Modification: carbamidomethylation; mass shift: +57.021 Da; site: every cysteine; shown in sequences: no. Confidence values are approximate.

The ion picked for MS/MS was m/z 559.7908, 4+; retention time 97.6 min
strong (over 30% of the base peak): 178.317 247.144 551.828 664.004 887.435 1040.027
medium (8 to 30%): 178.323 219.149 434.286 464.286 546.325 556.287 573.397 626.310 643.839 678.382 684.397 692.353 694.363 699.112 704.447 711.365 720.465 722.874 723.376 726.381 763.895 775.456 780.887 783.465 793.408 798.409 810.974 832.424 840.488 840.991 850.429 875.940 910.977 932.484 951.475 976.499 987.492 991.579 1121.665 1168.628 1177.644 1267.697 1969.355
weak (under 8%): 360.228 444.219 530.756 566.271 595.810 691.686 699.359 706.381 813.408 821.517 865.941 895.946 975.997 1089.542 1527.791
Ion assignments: 626.310 = y17(3+); 664.004 = y18(3+) +L; 711.365 = z6; 530.756 = z9(2+) +HPD; 643.839 = z11(2+) +LL; 694.363 = z12(2+) +T; 722.874 = z13(2+) +G; 887.435 = z16(2+) +DVD; 987.492 = z18(2+) +LS; 691.686 = z19(3+) +V; 247.144 = b2 +FV; 360.228 = b3 +L; 464.286 = c4; 678.382 = c6 +DV; 793.408 = c7 +D; 850.429 = c8 +G; 951.475 = c9 +T; 1177.644 = c11 +LL; 706.381 = c13(2+) +HP; 763.895 = c14(2+) +D; 832.424 = c15(2+) +H; 875.940 = c16(2+) +S; 932.484 = c17(2+) +L; 975.997 = c18(2+) +S; 1040.027 = c19(2+) +Q; 219.149 = a2; 723.376 = z13(2+)+i; 976.499 = c18(2+)+i
Suggested sequence: FVLSDVDGTLLHPDHSLSQR
Est. probability: 0.99
Precursor mass error: +2.5 ppm
Backbone bonds with an ion: 16 of 19
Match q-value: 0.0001
Observed mass: 2235.134 Da
Stretches of unproven order: D5-V6, H12-P13

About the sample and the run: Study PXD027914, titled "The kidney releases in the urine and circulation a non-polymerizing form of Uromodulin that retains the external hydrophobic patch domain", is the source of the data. Sample conditions: organism: Homo sapiens; method: Orbitrap Fusion Lumos, trypsin digest, EThcD. The peptides result from digestion with trypsin. Fragmentation | EThcD.